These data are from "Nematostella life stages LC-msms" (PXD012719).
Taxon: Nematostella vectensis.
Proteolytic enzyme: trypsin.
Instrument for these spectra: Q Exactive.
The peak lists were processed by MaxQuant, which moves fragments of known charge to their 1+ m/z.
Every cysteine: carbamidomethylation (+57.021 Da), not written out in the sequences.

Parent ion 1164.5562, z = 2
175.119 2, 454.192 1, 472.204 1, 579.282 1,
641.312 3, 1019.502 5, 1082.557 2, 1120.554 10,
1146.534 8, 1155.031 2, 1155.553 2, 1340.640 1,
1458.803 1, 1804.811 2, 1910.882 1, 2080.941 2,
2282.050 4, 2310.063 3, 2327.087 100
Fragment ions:
  1340.64 y11
  1804.81 b15
  2080.94 b17
  1155.55 prec-18(2+)
First choice: KASKEEWEHAQMFMAYLTK
Chance of being right: 0.60
Other possibilities: none in contention